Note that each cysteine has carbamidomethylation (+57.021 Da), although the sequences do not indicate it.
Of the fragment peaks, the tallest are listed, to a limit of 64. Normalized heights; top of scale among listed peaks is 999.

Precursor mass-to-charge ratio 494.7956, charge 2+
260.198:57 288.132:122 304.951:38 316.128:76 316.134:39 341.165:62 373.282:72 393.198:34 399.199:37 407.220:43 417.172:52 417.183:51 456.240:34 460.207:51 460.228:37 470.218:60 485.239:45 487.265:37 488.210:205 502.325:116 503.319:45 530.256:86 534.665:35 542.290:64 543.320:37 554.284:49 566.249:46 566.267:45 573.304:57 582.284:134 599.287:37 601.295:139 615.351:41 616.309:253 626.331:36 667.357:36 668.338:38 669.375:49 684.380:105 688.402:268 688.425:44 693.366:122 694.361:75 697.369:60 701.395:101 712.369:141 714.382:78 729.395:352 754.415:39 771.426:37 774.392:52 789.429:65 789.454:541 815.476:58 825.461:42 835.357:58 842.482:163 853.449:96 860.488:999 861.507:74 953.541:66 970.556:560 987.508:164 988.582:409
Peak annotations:
  860.488 y7
  789.454 y6
  988.582 parent
  729.395 b6
  688.402 y5
  616.309 b5
  842.482 b7
  712.369 b6-NH3
  502.325 y4
  701.395 a6
  316.128 internal WE
  373.282 y3
  260.198 y2
  825.461 b7-NH3
  487.265 b4
  599.287 b5-NH3
Best match: KATWELLK (very strong, 99%)
PTMs: none
Elemental formula: C47H77N11O12
Calculated monoisotopic mass: 987.5753 Da
Matched intensity: 50%
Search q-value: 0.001
Observed mass: 987.577 Da
Specificity: one end was not made by the enzyme
Residues whose order the peaks leave open: none

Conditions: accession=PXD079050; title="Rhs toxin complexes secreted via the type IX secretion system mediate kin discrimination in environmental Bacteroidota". The material is from Chryseobacterium nematophagum. Sample conditions: material: culture supernatant (secreted proteins); time: overnight culture; extract: TCA precipitation. Digestion enzyme: trypsin. Note that the instrument was timsTOF HT.